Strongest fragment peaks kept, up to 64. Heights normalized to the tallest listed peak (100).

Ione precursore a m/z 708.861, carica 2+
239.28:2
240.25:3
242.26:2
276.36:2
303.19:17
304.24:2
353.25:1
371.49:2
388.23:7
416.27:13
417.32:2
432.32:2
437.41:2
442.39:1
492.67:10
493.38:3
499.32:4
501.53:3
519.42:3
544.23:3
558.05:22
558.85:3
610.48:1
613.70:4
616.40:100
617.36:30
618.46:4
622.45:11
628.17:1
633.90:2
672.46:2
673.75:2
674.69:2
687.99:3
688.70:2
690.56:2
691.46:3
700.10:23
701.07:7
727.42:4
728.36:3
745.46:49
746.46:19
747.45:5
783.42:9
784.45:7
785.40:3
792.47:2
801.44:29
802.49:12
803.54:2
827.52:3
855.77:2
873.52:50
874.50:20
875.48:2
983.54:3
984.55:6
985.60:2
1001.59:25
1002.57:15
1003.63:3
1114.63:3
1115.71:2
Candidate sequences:
1. (+42.01)-MEIQKEPSGVTR (0.99)
PTMs: acetylation on the N-terminus; Explained intensity: 81%
Fragment assignments:
303.19: b2
388.23: a3
416.27: b3
417.32: b3 iso1
432.32: y4
519.42: y5
544.23: b4
558.05: y10 2+
616.40: y6
617.36: y6 iso1
622.45: y11 2+
700.10: parent-H2O 2+
727.42: y7-H2O
745.46: y7
746.46: y7 iso1
783.42: b6-H2O
801.44: b6
802.49: b6 iso1
873.52: y8
874.50: y8 iso1
983.54: y9-H2O
984.55: y9-NH3
1001.59: y9
1002.57: y9 iso1
1114.63: y10

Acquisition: The biological source of the sample is Magallana gigas. Experimental condition: material: gill mitochondria; extract: phosphoprotein-enriched mitochondrial proteins. The proteins had been digested by trypsin. The fragment scans are low resolution (about ±0.5 m/z).